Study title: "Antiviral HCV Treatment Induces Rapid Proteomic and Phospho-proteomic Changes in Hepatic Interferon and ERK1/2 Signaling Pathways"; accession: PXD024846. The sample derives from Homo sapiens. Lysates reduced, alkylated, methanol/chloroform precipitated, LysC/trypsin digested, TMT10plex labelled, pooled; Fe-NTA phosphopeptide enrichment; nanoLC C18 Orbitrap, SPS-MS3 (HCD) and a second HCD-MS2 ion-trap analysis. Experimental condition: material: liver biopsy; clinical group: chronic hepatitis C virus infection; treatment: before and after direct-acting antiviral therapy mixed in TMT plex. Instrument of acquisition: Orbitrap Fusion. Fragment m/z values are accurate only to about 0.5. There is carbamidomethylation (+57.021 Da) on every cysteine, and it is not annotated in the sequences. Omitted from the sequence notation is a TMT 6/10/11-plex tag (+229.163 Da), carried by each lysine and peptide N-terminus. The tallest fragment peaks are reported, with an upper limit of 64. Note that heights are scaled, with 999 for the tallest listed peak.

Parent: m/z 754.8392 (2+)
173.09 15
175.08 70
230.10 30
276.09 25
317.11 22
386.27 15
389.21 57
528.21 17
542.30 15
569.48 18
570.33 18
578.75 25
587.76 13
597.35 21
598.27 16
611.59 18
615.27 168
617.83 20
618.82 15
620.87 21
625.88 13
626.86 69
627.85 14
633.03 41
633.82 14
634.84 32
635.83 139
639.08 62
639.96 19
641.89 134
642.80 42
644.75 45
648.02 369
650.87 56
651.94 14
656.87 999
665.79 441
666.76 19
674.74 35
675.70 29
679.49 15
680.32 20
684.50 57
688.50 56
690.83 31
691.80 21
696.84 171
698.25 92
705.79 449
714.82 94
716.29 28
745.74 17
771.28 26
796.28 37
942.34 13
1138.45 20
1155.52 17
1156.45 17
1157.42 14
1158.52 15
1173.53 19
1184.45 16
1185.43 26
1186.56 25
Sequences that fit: not identified
Neutral mass: 1507.664 Da